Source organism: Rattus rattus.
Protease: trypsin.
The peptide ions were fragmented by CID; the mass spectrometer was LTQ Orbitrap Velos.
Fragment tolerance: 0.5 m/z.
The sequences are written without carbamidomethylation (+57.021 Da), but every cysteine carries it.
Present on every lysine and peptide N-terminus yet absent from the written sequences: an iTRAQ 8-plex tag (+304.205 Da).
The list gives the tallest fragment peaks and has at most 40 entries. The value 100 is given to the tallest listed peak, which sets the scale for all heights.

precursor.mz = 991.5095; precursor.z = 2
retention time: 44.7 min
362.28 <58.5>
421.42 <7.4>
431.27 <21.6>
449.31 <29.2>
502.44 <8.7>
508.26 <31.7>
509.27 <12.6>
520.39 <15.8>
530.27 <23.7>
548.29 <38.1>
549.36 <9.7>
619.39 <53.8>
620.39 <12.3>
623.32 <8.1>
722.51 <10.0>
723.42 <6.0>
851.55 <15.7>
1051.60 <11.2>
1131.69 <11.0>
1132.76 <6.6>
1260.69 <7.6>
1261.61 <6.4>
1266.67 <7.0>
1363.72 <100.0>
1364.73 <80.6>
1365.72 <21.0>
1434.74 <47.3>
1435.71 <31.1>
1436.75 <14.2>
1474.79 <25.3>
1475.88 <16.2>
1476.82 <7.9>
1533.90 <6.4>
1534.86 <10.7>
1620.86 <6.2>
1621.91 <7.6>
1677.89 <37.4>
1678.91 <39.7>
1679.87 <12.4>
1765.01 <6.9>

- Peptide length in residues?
  A total of 16 residues.

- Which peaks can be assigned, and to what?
  508.26 is y4; 623.32 is y5; 722.51 is y6; 851.55 is y7; 1051.60 is y9; 1266.67 is y11; 1363.72 is y12; 1434.74 is y13; 1533.90 is y14; 1620.86 is y15; 362.28 is b1; 449.31 is b2; 548.29 is b3; 619.39 is b4; 1131.69 is b9; 1260.69 is b10; 1474.79 is b12; 431.27 is b2-18; 530.27 is b3-18; 421.42 is a2; 520.39 is a3; 509.27 is y4 isotope; 549.36 is b3 isotope; 620.39 is b4 isotope; 723.42 is y6 isotope; 1132.76 is b9 isotope; 1261.61 is b10 isotope; 1364.73 is y12 isotope; 1435.71 is y13 isotope; 1475.88 is b12 isotope; 1621.91 is y15 isotope

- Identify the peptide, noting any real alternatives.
  GSVAPSQAEEVDVFSR
Conf.: 99%

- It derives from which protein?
  RCG55996 (rCG_55996, A6IAZ6, Rattus norvegicus), residues 688 to 703 (not unique: other genes encoding it, 1).